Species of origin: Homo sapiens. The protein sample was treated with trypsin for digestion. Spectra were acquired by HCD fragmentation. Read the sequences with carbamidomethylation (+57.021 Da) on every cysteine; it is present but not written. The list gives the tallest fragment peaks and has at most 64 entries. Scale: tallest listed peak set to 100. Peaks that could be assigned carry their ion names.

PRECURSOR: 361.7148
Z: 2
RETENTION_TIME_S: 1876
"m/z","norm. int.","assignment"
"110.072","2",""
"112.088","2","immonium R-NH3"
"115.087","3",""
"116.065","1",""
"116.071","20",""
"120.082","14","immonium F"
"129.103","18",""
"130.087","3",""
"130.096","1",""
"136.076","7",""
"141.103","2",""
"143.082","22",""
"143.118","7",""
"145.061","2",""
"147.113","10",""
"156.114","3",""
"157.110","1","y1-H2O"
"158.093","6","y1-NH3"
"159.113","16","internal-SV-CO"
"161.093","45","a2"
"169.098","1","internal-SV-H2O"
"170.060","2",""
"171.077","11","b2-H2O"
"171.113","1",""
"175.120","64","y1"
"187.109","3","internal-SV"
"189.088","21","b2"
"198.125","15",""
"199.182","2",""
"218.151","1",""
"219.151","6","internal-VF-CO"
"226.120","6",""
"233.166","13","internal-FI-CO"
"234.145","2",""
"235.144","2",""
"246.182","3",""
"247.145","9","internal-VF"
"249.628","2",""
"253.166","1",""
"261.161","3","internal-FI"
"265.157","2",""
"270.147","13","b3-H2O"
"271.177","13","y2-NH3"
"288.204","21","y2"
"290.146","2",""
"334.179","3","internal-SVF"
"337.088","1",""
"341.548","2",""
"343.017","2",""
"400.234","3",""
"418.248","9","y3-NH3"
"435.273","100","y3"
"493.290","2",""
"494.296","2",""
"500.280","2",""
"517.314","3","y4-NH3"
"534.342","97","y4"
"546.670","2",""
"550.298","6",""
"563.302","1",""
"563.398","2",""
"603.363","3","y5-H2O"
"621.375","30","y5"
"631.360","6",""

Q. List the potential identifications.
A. TSVFIR (0.95)

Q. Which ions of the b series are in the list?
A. b2.